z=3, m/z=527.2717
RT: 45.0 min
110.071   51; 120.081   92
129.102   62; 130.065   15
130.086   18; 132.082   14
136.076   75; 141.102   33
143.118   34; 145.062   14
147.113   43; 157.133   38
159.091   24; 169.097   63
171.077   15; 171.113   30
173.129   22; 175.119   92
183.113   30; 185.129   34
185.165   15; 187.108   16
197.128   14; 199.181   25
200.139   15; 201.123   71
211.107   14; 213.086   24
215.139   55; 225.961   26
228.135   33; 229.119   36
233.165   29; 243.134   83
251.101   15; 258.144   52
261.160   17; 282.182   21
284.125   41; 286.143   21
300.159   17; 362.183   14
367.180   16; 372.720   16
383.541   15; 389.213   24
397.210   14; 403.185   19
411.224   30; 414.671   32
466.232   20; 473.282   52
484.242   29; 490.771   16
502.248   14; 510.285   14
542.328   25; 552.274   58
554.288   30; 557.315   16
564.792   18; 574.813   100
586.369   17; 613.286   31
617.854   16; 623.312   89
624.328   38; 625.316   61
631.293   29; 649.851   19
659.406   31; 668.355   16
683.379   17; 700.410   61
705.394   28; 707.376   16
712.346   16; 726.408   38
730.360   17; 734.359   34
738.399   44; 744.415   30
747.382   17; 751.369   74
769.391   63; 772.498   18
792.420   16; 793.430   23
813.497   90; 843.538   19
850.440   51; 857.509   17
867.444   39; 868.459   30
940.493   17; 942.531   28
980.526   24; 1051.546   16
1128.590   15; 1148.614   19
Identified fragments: {"175.12": "y1", "389.21": "y3", "552.27": "y4", "623.31": "y5", "751.37": "y6", "850.44": "y7", "229.12": "b2", "403.19": "b4", "502.25": "b5", "631.29": "b6", "730.36": "b7", "734.36": "y6-NH3", "367.18": "y6-H2O++", "211.11": "b2-H2O", "484.24": "b5-H2O", "613.29": "b6-H2O", "712.35": "b7-H2O", "201.12": "a2", "136.08": "imm Y"}
Top hit: EVSSVEVVQAYVDR
Confidence in the match: 99%
Lower-ranked matches: none
Mass error: +2.7 ppm | Intensity explained: 24% | Species: Scophthalmus maximus | Order not fixed by the main ion series: E1-V2, V12-D13

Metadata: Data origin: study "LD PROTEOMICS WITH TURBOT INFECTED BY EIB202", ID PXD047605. The material is from Scophthalmus maximus. Experimental condition: material: liver lipid droplets; time: 48 hours post-injection; treatment: PBS injection (control). Proteins were subjected to digestion with trypsin. Peptides were fragmented with HCD and the spectra were recorded on Q Exactive HF.